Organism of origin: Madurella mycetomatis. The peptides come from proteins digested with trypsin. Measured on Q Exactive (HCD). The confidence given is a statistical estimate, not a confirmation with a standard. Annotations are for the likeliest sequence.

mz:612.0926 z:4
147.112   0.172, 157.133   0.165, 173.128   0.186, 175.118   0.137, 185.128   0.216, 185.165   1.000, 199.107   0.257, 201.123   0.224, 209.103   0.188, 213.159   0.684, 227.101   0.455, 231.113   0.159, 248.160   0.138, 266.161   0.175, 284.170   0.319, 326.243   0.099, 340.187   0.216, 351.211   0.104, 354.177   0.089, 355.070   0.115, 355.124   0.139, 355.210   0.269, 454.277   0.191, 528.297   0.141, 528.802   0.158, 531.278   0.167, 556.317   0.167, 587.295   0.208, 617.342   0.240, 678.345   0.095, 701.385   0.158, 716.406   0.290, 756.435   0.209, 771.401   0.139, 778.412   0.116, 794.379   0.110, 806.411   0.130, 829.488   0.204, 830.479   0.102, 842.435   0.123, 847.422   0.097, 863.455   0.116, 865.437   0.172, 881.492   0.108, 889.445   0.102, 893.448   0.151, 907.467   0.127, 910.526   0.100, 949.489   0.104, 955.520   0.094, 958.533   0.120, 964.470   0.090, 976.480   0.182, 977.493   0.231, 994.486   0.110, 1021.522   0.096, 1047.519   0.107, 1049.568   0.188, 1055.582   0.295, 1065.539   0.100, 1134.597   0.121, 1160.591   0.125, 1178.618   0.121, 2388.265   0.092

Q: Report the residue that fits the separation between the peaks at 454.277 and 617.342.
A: gap=163.065; residue=tyrosine (Y); residue mass=163.063

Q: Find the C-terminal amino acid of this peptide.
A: The residue is lysine (K).

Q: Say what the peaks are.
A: 147.11 [y1], 185.17 [a2], 213.16 [b2], 266.16 [y2-H2O], 284.17 [y2], 326.24 [b3], 340.19 [internal PEI], 351.21 [internal PPR], 355.21 [y3], 454.28 [y4], 528.30 [y9^2], 528.80 [y9^2 13C], 617.34 [y5], 701.39 [internal PEIVYV], 716.41 [y6], 806.41 [y15^2], 829.49 [y7], 958.53 [y8], 1055.58 [y9]

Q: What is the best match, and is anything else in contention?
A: IVIASPPRPDGSVTPEIVYVAHK (confidence 99%)

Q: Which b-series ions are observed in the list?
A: b2 and b3.

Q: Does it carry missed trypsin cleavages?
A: Missed sites: 0.